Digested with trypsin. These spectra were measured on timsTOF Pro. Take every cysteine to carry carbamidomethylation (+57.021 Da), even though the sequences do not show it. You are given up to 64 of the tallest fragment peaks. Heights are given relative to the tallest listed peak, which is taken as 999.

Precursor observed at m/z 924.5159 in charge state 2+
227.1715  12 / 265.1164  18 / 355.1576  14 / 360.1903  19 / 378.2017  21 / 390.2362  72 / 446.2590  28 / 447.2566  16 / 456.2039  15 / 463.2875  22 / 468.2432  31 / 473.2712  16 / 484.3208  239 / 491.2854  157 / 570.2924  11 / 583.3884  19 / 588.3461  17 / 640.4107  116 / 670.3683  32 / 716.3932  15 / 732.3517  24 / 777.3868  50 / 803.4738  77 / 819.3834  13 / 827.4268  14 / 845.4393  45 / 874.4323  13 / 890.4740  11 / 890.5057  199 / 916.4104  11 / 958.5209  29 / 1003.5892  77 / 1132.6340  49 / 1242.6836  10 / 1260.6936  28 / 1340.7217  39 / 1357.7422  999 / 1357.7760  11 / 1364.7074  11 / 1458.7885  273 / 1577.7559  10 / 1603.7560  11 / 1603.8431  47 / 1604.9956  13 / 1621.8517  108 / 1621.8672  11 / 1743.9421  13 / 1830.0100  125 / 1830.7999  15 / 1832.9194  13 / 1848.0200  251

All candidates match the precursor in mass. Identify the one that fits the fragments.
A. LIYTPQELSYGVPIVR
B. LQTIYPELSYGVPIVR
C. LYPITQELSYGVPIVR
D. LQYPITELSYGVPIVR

A fits best. Ion matches (b and y): 18 for A, 11 for B, 13 for C and 11 for D.

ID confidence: near certain
Assignments:
- b2, 227.1715
- internal YT, 265.1164
- internal PQE, 355.1576
- internal IYT-H2O, 360.1903
- internal IYT, 378.2017
- b3, 390.2362
- internal TPQE, 456.2039
- a4, 463.2875
- internal PQEL, 468.2432
- b4-H2O, 473.2712
- y4, 484.3208
- b4, 491.2854
- y5, 583.3884
- y6, 640.4107
- y12-H2O 2+, 670.3683
- b6, 716.3932
- y7, 803.4738
- b7-H2O, 827.4268
- b7, 845.4393
- y8, 890.5057
- b8, 958.5209
- y9, 1003.5892
- y10, 1132.6340
- y11-H2O, 1242.6836
- y11, 1260.6936
- y12-NH3, 1340.7217
- y12, 1357.7422
- b12, 1364.7074
- y13, 1458.7885
- y14-H2O, 1603.8431
- y14, 1621.8517
- precursor, 1848.0200